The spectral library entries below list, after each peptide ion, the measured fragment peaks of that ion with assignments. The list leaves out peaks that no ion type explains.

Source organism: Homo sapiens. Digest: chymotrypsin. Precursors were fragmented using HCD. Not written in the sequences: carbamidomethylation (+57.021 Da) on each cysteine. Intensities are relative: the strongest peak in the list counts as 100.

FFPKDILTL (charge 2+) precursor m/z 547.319
120.08	76	immonium F
132.10	24	y1
215.14	10	y2-H2O
226.16	10	int PK
229.12	2	int DI
233.15	43	y2
267.15	100	a2
295.14	21	b2
328.22	2	y3-H2O
341.18	9	int PKD
342.20	4	int DIL
357.21	1	int KDI
391.25	8	y7-H2O++
400.25	11	y7++
441.31	1	y4-H2O
443.25	3	int DILT
454.27	20	int PKDI
464.78	1	y8-H2O++
470.30	4	int KDIL
567.35	60	int PKDIL
617.31	1	b5-H2O
635.32	4	b5
668.40	46	int PKDILT
684.43	1	y6-H2O
702.44	3	y6
720.41	3	a6
748.40	16	b6
781.48	18	y7-H2O
799.49	70	y7
833.49	3	a7
861.49	17	b7
944.53	3	b8-H2O
946.56	2	y8
962.54	5	b8
Conf.: 99%